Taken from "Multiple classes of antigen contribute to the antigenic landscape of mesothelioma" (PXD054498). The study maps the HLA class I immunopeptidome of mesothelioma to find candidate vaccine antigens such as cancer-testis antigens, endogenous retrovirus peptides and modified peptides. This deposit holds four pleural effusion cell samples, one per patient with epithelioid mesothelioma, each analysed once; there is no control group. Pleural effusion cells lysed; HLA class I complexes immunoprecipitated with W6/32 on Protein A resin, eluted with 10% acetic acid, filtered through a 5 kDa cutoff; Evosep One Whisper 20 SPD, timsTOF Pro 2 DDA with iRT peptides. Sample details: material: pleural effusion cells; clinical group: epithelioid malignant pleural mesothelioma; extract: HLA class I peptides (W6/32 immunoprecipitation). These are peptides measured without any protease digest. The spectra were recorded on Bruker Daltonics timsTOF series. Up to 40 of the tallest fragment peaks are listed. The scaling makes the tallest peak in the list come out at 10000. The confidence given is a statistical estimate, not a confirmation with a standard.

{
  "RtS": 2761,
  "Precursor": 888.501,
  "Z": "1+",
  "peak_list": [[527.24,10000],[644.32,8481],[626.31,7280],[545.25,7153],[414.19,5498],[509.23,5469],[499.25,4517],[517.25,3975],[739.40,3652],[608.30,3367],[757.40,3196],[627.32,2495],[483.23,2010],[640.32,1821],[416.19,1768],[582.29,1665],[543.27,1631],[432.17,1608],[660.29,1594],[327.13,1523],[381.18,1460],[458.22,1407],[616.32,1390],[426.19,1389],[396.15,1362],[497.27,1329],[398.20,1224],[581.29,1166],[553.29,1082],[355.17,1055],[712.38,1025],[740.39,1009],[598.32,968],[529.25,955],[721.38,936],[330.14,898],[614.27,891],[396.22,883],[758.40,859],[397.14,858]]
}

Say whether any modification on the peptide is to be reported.
No, nothing to report.

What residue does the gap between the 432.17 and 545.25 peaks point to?
The two peaks differ by 113.08; this matches leucine or isoleucine (L/I), residue mass 113.08.

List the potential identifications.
{"TEGGSLVLL": "highly likely", "TNEVTVLL": "less likely"}

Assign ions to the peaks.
{"b4-18": 327.13, "b5": 432.17, "a6": 517.25, "b6-18": 527.24, "b6": 545.25, "a7": 616.32, "b7-18": 626.31, "b7-18 13C": 627.32, "b7": 644.32, "b8-18": 739.40, "b8-18 13C": 740.39, "b8": 757.40, "b8 13C": 758.40}